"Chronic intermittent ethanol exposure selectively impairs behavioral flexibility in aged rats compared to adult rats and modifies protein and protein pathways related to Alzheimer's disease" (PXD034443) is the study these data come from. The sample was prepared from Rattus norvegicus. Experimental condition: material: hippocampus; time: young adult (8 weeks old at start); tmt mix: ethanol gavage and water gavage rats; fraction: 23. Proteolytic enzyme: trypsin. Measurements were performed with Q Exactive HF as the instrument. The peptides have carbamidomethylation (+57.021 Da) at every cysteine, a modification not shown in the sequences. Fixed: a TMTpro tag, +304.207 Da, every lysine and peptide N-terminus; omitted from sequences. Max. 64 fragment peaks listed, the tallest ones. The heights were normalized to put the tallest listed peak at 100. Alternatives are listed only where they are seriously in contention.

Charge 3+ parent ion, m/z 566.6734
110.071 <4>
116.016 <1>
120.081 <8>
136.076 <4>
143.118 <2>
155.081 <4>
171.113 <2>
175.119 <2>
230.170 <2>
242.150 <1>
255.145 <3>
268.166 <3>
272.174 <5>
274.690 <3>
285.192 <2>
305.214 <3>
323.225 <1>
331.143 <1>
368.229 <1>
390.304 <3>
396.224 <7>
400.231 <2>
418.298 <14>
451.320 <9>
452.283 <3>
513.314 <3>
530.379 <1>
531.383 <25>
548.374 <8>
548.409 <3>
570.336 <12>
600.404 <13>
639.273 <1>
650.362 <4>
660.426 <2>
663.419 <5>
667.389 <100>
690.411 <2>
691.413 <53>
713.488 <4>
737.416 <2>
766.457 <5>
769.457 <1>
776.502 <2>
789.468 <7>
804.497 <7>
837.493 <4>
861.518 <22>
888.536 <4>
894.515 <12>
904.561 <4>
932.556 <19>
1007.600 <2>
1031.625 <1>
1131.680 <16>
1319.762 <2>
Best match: ILCIGAVPGLQPR
Confidence: 99%
Theoretical neutral mass: 1696.9983 Da; Matched intensity: 76%; Bonds covered: 12 of 12; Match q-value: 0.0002; Measured neutral mass: 1696.998 Da
Explained peaks: 143.118 internal IG-CO, 155.081 internal PG, 171.113 internal IG, 175.119 y1, 242.150 internal LQ, 255.145 y2-NH3, 268.166 internal AVP, 272.174 y2, 305.214 tag ion, 331.143 internal CIG, 390.304 a1, 396.224 internal PGLQ, 400.231 y3, 418.298 b1, 513.314 y4, 531.383 b2, 570.336 y5, 650.362 y6-NH3, 663.419 a3, 667.389 y6, 691.413 b3, 766.457 y7, 776.502 a4, 804.497 b4, 837.493 y8, 861.518 b5, 894.515 y9, 904.561 a6, 932.556 b6, 1007.600 y10, 1031.625 b7